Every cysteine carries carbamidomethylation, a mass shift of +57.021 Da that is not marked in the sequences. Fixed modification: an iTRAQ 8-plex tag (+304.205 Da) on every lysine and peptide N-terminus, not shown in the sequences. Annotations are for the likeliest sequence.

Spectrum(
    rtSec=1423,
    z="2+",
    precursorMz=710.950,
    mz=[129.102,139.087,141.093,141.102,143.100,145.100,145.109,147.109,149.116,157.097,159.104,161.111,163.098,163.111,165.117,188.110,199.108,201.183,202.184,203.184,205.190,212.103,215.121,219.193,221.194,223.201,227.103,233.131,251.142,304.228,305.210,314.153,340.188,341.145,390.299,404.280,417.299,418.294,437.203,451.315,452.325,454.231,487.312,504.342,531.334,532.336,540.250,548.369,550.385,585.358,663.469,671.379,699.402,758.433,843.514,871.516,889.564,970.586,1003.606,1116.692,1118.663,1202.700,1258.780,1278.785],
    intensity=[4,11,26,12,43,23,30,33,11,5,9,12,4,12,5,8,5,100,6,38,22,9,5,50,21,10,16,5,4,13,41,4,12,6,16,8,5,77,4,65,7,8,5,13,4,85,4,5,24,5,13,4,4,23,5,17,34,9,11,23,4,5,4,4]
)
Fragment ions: 451.315 (y1 +K); 550.385 (y2 +V); 663.469 (y3 +I); 889.564 (y5 +PE); 1003.606 (y6 +N); 418.294 (b1 +L); 532.336 (b2 +N); 758.433 (b4 +PE); 871.516 (b5 +I); 970.586 (b6 +V); 390.299 (a1); 504.342 (a2); 340.188 (int(PEI)); 341.145 (int(NPE)); 454.231 (int(NPEI)); 305.210 (cleaved tag)
Leading candidate: LNPEIVK
Posterior probability: 95%
Other contenders: -
Modifications: only the fixed ones
Formula: C51[13C]14H113N15[15N]2O17
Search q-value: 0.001
Protein: glutamate synthase (ferredoxin) (glsF, B0JJU1)
Organism: Microcystis aeruginosa
Observed mass: 1419.885 Da
Order not shown by the fragments: P3-E4

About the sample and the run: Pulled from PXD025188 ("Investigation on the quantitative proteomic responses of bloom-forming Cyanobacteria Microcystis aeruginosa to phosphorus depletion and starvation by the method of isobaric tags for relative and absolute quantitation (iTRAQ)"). The analysed material came from Microcystis aeruginosa. The sample: strain: FACHB-905; material: cells; medium: BG-11 with varied phosphorus; time: 7 days; mixed conditions: phosphorus 5.4 mg/L (2 replicates), 0.054 mg/L (3 replicates), 0 mg/L (3 replicates); fraction: SCX fraction 7. The digest was prepared with trypsin. Fragmentation was carried out by HCD, with Q Exactive HF as the instrument.